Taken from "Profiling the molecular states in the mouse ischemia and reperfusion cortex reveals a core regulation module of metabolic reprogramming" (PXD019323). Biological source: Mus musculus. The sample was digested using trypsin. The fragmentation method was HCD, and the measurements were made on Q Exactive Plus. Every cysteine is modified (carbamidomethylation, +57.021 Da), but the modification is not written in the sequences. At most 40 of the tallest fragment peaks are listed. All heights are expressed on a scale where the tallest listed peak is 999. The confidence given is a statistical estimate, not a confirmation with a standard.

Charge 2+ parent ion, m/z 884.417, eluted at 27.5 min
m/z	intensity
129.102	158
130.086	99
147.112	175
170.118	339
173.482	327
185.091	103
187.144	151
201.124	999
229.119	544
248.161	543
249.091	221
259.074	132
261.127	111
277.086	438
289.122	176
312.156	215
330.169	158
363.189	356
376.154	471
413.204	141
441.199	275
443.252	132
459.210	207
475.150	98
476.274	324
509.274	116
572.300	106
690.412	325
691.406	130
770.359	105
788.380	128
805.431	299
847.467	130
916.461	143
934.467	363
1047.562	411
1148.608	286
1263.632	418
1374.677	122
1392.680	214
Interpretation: DIM(+15.99)EDTIEDK(+86.04)LDTK
Probability: 90%
PTMs: oxidation on M3 and hydroxyisobutyrylation on K10
Formula: C73H122N16O32S
Matched intensity: 81%
Bond coverage: 12 of 13
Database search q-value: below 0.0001
From protein: Syntaxin-binding protein 1 (Stxbp1, O08599)
Protein positions: 484-497
Neutral mass: 1766.819 Da
Peak assignments:
129.102	158	y1-H2O+
130.086	99	y1-NH3+
147.112	175	y1+
170.118	339	?
173.482	327	?
185.091	103	?
187.144	151	?
201.124	999	a2+
229.119	544	b2+
248.161	543	y2+
249.091	221	int M(+15.99)E-CO
259.074	132	int M(+15.99)E-H2O
261.127	111	int IM(+15.99)
277.086	438	int M(+15.99)E
289.122	176	?
312.156	215	b3-CH4SO+
330.169	158	int DK(+86.04)
363.189	356	y3+
376.154	471	b3+
413.204	141	?
441.199	275	b4-CH4SO+
443.252	132	int DK(+86.04)L
459.210	207	int EDK(+86.04)
475.150	98	?
476.274	324	y4+
509.274	116	?
572.300	106	?
690.412	325	y5+
691.406	130	?
770.359	105	y12++
788.380	128	?
805.431	299	y6+
847.467	130	?
916.461	143	y7-H2O+
934.467	363	y7+
1047.562	411	y8+
1148.608	286	y9+
1263.632	418	y10+
1374.677	122	y11-H2O+
1392.680	214	y11+